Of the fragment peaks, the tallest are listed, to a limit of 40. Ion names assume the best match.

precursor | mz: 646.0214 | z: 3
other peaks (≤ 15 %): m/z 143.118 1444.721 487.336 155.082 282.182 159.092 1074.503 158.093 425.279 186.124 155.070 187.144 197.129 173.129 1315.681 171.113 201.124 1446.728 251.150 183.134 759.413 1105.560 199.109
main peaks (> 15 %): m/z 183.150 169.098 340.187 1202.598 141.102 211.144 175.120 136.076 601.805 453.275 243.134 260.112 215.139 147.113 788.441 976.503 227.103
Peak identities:
- y1 +K, 147.113
- y4 +RIA, 487.336
- y6 +WD, 788.441
- y8 +GM, 976.503
- y9 +E, 1105.560
- y10 +P, 1202.598
- y10²⁺, 601.805
- y11 +L, 1315.681
- y12 +E, 1444.721
- b2 +AP, 169.098
- b3 +I, 282.182
- y2-NH3, 201.124
- a2, 141.102
- int(PI-CO), 183.150
- int(PE-CO), 199.109
- int(PI), 211.144
- int(IE-CO), 215.139
- int(PE), 227.103
- int(IE), 243.134
- int(PIE), 340.187
- int(IPIE), 453.275
- imm W, 159.092
Peptide call: APIPIELPEGMWDRIAK, confident, 99%
PTMs: none
Error: +7.0 ppm
Bond coverage: 10 of 16
Protein match: DUF2934 domain-containing protein (NITMOv2_3827, A0A0K2GGZ9)
Observed mass: 1935.042 Da
Peptide ends: one end was not made by the enzyme
Order taken from the database: A1-P2, P4-I5, G10-M11, W12-D13, R14-A16

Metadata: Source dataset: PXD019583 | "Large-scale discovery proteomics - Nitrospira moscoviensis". The sample was prepared from Nitrospira moscoviensis. Conditions of this sample: strain: M-1; genome: NZ_CP011801.1; material: cells; medium: NOB mineral salts medium with nitrite; setting: membrane bioreactor, steady state; extract: membrane protein fraction (DDM solubilised). Digestion was done with trypsin. The instrument was Q Exactive.